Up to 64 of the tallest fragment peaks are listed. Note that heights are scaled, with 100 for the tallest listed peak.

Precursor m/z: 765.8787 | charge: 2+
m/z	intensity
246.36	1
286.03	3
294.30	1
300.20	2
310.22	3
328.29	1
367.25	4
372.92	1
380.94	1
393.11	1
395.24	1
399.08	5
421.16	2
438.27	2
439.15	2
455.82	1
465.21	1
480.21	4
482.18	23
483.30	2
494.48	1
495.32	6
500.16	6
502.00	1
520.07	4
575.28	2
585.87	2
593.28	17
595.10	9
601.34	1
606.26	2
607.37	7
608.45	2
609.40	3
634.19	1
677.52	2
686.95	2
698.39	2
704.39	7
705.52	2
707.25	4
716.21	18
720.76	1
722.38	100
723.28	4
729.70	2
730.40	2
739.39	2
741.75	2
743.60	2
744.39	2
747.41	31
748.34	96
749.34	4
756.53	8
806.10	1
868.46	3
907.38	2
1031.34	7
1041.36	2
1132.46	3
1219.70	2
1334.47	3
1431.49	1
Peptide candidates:
* VPDSTYEMIGGLDK[Label:13C(6)] [99%]
Molecular formula: C60[13C]6H105N15O24S | Calculated mass: 1529.7379 Da | Mass error: +3.2 ppm | Explained intensity: 41% | Bonds covered: 7 of 13 | From protein: 26S proteasome regulatory subunit 8 (Psmc5, P62196) | Observed mass: 1529.743 Da | Residues the ladder does not order: D3-S4, M8-I9, G10-K14
Assignments: b(4) 399.08 | b(5)-H2O 482.18 | b(5)-H2O isotope 483.30 | y(5) 495.32 | b(5) 500.16 | y(13)-H2O^2+ 707.25 | y(13)^2+ 716.21 | y(7)-NH3 722.38 | y(7)-NH3 isotope 723.28 | y(7) 739.39 | y(8) 868.46 | y(9) 1031.34 | y(12) 1334.47

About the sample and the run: The sample derives from Mus musculus. The sample: strain: TtT/GF; material: cultured cells; silac mix: vehicle (light) and TGFβ (heavy); fraction: fraction 1. The protease used was trypsin. Spectrometer: LTQ Orbitrap. Low-resolution MS/MS; allow 0.5 m/z on fragment masses.